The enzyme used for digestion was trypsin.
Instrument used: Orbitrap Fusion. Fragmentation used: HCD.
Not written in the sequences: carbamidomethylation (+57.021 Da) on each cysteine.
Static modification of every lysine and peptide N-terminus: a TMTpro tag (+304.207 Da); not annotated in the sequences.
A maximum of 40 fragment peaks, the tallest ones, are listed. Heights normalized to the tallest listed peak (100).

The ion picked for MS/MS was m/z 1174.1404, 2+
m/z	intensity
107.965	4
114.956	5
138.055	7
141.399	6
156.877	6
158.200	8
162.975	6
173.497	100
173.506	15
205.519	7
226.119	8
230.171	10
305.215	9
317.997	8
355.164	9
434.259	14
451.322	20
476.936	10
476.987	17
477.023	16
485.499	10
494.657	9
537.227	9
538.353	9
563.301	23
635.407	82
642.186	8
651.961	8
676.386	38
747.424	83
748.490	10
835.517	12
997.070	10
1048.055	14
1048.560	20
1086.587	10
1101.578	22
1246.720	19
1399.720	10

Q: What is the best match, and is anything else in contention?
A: EELAPQEPQWSLPSK
Confidence in the match: very strong, 99%

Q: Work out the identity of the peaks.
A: internal PQ (226.119), whole tag (305.215), internal PQE (355.164), b1 (434.259), y1 (451.322), y2 (538.353), b2 (563.301), y3 (635.407), b3 (676.386), b4 (747.424), y4 (748.490), y5 (835.517), b7 (1101.578), y8 (1246.720)

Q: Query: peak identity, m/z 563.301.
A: The peak at m/z 563.301 is b2: the first 2 residues (EE), charge 1+.